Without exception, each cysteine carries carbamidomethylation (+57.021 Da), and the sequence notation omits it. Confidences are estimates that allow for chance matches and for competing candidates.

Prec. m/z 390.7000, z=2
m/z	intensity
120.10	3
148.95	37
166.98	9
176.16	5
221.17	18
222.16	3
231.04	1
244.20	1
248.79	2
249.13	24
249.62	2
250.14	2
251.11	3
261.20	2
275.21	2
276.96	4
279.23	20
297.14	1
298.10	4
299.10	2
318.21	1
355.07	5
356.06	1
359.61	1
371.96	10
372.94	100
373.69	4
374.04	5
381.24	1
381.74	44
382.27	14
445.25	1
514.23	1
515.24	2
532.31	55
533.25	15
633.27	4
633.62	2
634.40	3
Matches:
- FTSSNPK (99%)
PTMs: none
Monoisotopic mass: 779.3814 Da
Mass error: +5.2 ppm
Explained intensity: 39%
Cleavages seen: 2 of 6
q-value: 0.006
Observed mass: 779.385 Da
Order not shown by the fragments: S3-K7
Peaks accounted for: 221.17 a2, 249.13 b2, 381.74 precursor-H2O(2+), 532.31 y5, 533.25 y5 isotope, 633.27 y6

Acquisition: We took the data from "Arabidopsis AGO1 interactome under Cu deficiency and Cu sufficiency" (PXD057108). Organism of origin: Arabidopsis thaliana. Experimental condition: strain: Col-0; material: seedlings; time: 12 days growth; extract: Strep-Tactin affinity purification of TST-AGO1 complexes. The proteins had been digested by trypsin. Fragmentation was carried out by CID, with Orbitrap Fusion as the instrument. Fragment tolerance: 0.5 m/z.